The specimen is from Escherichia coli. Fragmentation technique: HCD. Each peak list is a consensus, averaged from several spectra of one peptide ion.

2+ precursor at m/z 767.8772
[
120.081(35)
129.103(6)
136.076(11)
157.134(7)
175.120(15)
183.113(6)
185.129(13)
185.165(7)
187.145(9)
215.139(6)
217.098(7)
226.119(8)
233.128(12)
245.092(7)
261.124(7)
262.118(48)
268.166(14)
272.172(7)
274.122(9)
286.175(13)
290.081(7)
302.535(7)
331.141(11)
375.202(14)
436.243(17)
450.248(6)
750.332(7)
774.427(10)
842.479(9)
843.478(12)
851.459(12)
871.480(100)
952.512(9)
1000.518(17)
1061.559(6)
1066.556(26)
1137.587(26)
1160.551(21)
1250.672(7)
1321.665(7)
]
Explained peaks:
| m/z | ion |
|---|---|
| 871.48 | y8 |
| 262.12 | b2 |
| 120.08 | imm. F |
| 1160.55 | y10 |
| 1000.52 | y9 |
| 436.24 | y8^2 |
| 175.12 | y1 |
| 375.20 | b3 |
| 774.43 | y7 |
| 274.12 | internal LC(cam) |
| 226.12 | internal PQ |
| 245.09 | b2-NH3 |
| 290.08 | internal C(cam)E |
| 450.25 | y4 |
Peptide call: FNLC(cam)EPPQVAGFR
Assignment confidence: 0.99
Mods: carbamidomethylation on C4 | Calculated mass: 1533.7398 Da | Matched intensity: 54% | Bonds covered: 7 of 12